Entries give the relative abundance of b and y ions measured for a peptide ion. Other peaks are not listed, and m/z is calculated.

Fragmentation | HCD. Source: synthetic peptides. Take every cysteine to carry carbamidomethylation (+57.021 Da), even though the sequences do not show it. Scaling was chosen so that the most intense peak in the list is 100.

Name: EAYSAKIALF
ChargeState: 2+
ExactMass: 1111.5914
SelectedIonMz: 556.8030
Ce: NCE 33
mzs: [166.086, 201.087, 279.170, 364.150, 463.292, 522.219, 591.386, 662.424, 749.456, 763.398, 834.436, 912.519, 947.520]
intensities: [100, 30, 18, 3, 2, 3, 12, 15, 29, 8, 21, 11, 3]
label: ["y1", "b2", "y2", "b3", "y4", "b5", "y5", "y6", "y7", "b7", "b8", "y8", "b9"]

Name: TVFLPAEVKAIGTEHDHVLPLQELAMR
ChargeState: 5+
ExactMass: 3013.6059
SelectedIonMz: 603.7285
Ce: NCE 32
mzs: [175.119, 201.123, 245.644, 306.159, 348.192, 374.195, 377.197, 461.276, 479.263, 490.281, 535.805, 615.981, 619.323, 649.011, 653.869, 686.705, 711.382, 747.382, 779.912, 796.090, 799.437, 819.769, 842.451, 844.433, 852.120, 857.477, 860.466, 923.467, 957.519, 973.013, 980.009, 1015.528, 1029.555, 1070.603, 1079.576, 1129.110, 1134.623, 1169.671, 1193.631, 1306.730]
intensities: [25, 99, 5, 19, 38, 4, 68, 5, 23, 66, 3, 2, 100, 2, 3, 1, 3, 52, 2, 1, 83, 2, 3, 1, 23, 3, 10, 9, 29, 3, 4, 8, 7, 10, 7, 2, 2, 4, 1, 1]
label: ["y1", "b2", "y4++", "y2", "b3", "y6++", "y3", "b4", "y8++", "y4", "y9++", "y16+++", "y5", "b18+++", "y11++", "b19+++", "y12++", "y6", "y13++", "y21+++", "b22+++", "y22+++", "b23+++", "y14++", "y23+++", "b8", "y7", "y16++", "y8", "b18++", "y17++", "y18++", "b19++", "y9", "y19++", "y20++", "b21++", "y10", "y21++", "y11"]

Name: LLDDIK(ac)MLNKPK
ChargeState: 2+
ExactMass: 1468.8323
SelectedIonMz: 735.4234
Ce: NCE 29
mzs: [147.113, 227.175, 244.166, 342.202, 372.261, 457.229, 486.303, 507.312, 564.826, 570.313, 599.388, 622.339, 678.881, 730.428, 740.419, 900.534, 1013.618, 1128.645, 1226.681, 1243.672]
intensities: [20, 35, 81, 21, 24, 78, 29, 24, 44, 9, 34, 100, 69, 59, 10, 100, 32, 32, 22, 99]
label: ["y1", "b2", "y2", "b3", "y3", "b4", "y4", "y8++", "y9++", "b5", "y5", "y10++", "y11++", "y6", "b6", "y7", "y8", "y9", "b10", "y10"]

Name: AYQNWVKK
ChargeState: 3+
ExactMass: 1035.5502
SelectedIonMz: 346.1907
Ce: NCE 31
mzs: [147.113, 235.108, 275.208, 280.681, 337.703, 374.276, 401.732, 483.264, 560.355, 674.398, 802.457]
intensities: [78, 19, 100, 6, 8, 44, 12, 19, 30, 54, 18]
label: ["y1", "b2", "y2", "y4++", "y5++", "y3", "y6++", "y7++", "y4", "y5", "y6"]

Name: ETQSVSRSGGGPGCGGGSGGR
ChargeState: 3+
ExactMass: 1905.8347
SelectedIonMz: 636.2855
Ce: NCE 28
mzs: [231.098, 289.162, 354.148, 359.156, 376.194, 431.185, 433.215, 446.188, 459.696, 488.207, 490.237, 547.258, 560.233, 638.284, 681.800, 707.289, 731.334, 764.310, 766.331, 774.850, 838.880, 861.363, 875.422, 889.403, 918.385, 932.443, 975.406, 989.465, 1046.486, 1119.460, 1200.560]
intensities: [4, 2, 7, 2, 2, 36, 5, 2, 10, 3, 13, 39, 1, 12, 100, 13, 37, 16, 3, 99, 43, 5, 1, 2, 2, 2, 2, 3, 9, 1, 1]
label: ["b2", "y3", "y8++", "b3", "y4", "y10++", "y5", "b4", "y11++", "y12++", "y6", "y7", "y14++", "y15++", "y16++", "y8", "y17++", "y9", "b17++", "y18++", "y19++", "y10", "b8", "y20++", "y11", "b9", "y12", "b10", "b11", "y14", "b13"]

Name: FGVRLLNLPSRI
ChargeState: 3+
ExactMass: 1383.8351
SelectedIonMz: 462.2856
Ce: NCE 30
mzs: [132.102, 205.097, 236.648, 343.721, 375.235, 400.742, 457.285, 460.267, 472.288, 541.346, 573.351, 585.372, 590.880, 619.391, 686.435, 699.415, 800.478, 913.562]
intensities: [3, 3, 15, 2, 12, 5, 1, 2, 100, 2, 4, 6, 8, 28, 10, 8, 48, 3]
label: ["y1", "b2", "y4++", "b6++", "y3", "b7++", "b8++", "b4", "y4", "y9++", "b5", "y5", "y10++", "y11++", "b6", "y6", "b7", "b8"]

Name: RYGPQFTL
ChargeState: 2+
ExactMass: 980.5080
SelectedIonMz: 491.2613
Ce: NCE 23
mzs: [132.102, 233.150, 301.656, 320.172, 375.190, 377.193, 380.218, 425.714, 474.246, 602.305, 605.329, 662.351, 749.373, 850.421]
intensities: [32, 60, 12, 4, 23, 4, 11, 63, 3, 72, 3, 2, 100, 61]
label: ["y1", "y2", "b5++", "b2", "b6++", "b3", "y3", "b7++", "b4", "b5", "y5", "y6", "b6", "b7"]

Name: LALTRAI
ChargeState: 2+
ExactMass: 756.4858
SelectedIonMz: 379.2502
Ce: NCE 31
mzs: [185.128, 203.139, 359.240, 460.288, 555.361, 573.372, 626.398, 644.409]
intensities: [19, 2, 5, 45, 6, 100, 3, 92]
label: ["b2", "y2", "y3", "y4", "b5", "y5", "b6", "y6"]

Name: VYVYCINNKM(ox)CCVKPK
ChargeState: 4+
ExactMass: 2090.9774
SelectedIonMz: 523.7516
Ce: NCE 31
mzs: [147.113, 244.166, 263.139, 362.207, 372.261, 469.716, 471.329, 525.271, 533.764, 577.600, 590.785, 610.622, 631.360, 647.807, 704.349, 784.364, 791.390, 865.896, 915.430, 938.426, 1180.563, 1294.606]
intensities: [18, 71, 100, 9, 16, 4, 3, 4, 7, 28, 11, 4, 6, 47, 54, 87, 9, 70, 7, 9, 2, 3]
label: ["y1", "y2", "b2", "b3", "y3", "y7++", "y4", "b4", "y8++", "y13+++", "y9++", "y14+++", "y5", "y10++", "y11++", "y12++", "y6", "y13++", "y14++", "y7", "y9", "y10"]

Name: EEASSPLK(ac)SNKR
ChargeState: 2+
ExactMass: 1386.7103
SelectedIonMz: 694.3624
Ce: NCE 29
mzs: [175.119, 259.092, 330.130, 442.769, 486.285, 504.289, 529.801, 565.320, 629.841, 674.394, 787.478, 884.531, 971.563, 1058.595, 1129.632]
intensities: [10, 20, 9, 35, 21, 27, 21, 42, 12, 18, 4, 100, 27, 28, 22]
label: ["y1", "b2", "b3", "y7++", "y8++", "y4", "y9++", "y10++", "y11++", "y5", "y6", "y7", "y8", "y9", "y10"]

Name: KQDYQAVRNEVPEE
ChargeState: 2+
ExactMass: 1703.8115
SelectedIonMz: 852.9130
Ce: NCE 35
mzs: [148.060, 257.161, 277.103, 372.188, 374.156, 473.224, 495.262, 535.251, 552.283, 585.791, 616.805, 663.310, 666.339, 714.865, 734.347, 779.386, 833.415, 872.411, 971.479, 989.516, 1042.516, 1103.559, 1170.575, 1232.602, 1331.670, 1333.638, 1448.665]
intensities: [4, 9, 12, 12, 100, 5, 1, 4, 6, 1, 33, 2, 13, 3, 3, 2, 5, 8, 6, 3, 12, 3, 9, 37, 15, 10, 3]
label: ["y1", "b2", "y2", "b3", "y3", "y4", "b8++", "b4", "b9++", "y10++", "b10++", "b5", "b11++", "b12++", "b6", "b13++", "b7", "y7", "y8", "b8", "y9", "b9", "y10", "b10", "b11", "y11", "y12"]

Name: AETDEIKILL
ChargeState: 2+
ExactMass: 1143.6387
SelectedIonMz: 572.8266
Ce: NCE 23
mzs: [132.102, 201.087, 245.186, 302.135, 358.270, 394.195, 417.162, 450.737, 472.787, 486.365, 507.279, 537.308, 546.204, 599.449, 659.288, 728.492, 787.383, 843.519, 900.467, 944.566, 1013.551]
intensities: [56, 100, 46, 19, 5, 2, 9, 18, 49, 33, 26, 5, 16, 25, 26, 19, 15, 27, 90, 78, 49]
label: ["y1", "b2", "y2", "b3", "y3", "b7++", "b4", "b8++", "y8++", "y4", "b9++", "y9++", "b5", "y5", "b6", "y6", "b7", "y7", "b8", "y8", "b9"]

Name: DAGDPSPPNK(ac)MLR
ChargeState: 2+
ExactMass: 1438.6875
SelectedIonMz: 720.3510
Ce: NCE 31
mzs: [175.119, 187.071, 244.093, 288.203, 359.120, 400.726, 419.243, 449.252, 456.173, 492.768, 541.295, 543.205, 703.392, 800.445, 897.497, 984.530, 1081.582, 1253.631]
intensities: [4, 19, 8, 1, 13, 5, 1, 100, 2, 3, 18, 5, 3, 16, 61, 15, 56, 1]
label: ["y1", "b2", "b3", "y2", "b4", "y6++", "y3", "y7++", "b5", "y8++", "y9++", "b6", "y5", "y6", "y7", "y8", "y9", "y11"]